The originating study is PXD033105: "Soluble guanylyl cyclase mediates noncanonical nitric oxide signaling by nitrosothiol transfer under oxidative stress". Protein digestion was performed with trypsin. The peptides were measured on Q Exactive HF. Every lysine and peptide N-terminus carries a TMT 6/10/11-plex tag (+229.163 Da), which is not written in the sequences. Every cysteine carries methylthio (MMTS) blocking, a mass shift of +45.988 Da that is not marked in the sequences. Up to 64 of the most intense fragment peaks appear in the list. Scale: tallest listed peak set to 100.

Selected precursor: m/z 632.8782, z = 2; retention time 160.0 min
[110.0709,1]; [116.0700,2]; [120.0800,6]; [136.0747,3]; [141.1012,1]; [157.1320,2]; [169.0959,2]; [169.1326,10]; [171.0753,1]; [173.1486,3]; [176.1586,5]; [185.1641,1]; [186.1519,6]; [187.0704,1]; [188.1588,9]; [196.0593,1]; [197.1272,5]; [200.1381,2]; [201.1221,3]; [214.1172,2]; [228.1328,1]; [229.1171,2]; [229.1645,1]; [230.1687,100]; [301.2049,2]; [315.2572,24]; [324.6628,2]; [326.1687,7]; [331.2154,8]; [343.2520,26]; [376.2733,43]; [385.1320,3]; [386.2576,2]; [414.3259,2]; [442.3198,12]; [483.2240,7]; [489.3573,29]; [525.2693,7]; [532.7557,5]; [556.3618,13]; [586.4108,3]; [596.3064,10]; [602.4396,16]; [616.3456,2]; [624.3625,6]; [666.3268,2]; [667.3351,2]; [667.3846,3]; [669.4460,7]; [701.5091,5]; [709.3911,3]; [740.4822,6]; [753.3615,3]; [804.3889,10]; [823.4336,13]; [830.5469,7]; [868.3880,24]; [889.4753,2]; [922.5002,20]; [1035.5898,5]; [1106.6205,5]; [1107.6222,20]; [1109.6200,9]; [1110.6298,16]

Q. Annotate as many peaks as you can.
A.
376.27 y1
525.27 y2
596.31 y3
709.39 y4
823.43 y5
922.50 y6
343.25 b1
442.32 b2
556.36 b3
669.45 b4
740.48 b5
889.48 b6
315.26 a1
414.33 a2
624.36 p-NH3++
230.17 tag ion

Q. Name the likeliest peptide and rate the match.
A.
* IVNLACK - 99%

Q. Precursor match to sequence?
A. The computed m/z is 632.8797; the error is therefore -2.4 ppm.